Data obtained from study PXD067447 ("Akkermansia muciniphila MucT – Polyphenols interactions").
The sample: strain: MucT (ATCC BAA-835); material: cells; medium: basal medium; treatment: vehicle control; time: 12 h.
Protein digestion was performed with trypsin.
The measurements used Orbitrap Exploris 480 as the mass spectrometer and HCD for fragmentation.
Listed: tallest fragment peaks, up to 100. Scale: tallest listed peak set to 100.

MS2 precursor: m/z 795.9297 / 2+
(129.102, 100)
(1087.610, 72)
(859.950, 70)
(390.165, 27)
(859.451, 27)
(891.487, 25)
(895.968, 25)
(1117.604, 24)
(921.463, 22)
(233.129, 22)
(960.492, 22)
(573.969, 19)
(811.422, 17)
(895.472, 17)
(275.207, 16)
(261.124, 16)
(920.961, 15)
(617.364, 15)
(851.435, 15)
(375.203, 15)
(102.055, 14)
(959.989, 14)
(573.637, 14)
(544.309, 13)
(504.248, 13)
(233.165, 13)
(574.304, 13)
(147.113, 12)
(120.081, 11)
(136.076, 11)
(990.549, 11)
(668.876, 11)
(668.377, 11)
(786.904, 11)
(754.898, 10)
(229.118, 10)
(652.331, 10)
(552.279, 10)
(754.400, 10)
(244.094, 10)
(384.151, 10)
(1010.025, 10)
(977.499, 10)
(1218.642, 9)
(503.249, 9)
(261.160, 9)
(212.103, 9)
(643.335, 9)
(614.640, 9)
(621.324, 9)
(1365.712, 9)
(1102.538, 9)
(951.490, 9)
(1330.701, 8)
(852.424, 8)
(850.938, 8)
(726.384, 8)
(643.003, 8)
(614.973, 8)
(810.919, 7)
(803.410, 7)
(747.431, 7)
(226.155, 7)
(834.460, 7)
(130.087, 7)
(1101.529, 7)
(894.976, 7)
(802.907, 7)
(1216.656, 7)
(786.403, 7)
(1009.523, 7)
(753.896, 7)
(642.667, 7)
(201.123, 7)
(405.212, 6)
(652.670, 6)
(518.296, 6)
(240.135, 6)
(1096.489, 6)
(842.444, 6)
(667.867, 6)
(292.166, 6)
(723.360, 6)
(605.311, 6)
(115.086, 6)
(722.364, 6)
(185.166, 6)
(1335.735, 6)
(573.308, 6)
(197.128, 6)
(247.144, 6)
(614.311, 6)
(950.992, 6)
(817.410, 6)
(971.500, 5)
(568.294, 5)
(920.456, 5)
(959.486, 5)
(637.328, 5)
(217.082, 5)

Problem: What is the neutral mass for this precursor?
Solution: The m/z less the proton mass (1.00728), all multiplied by 2, is 1589.845 Da.

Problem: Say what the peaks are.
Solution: imm E 102.06, imm F 120.08, a2 233.17, b2 261.16, b3 375.20, b4 504.25, y11^2+ 544.31, y7 747.43, y8 834.46, y9 891.49, y10 990.55, y11 1087.61, y12 1216.66, y13 1330.70

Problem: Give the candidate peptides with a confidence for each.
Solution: {"FLNEPVGSTSTLVAR": 0.99}

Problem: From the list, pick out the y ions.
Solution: y7, y8, y9, y10, y11, y12 and y13.

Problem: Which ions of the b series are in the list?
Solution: b2, b3 and b4.

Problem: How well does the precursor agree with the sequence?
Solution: By calculation the m/z is 795.9279, which means an error of +2.2 ppm.

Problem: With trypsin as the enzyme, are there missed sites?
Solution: None present.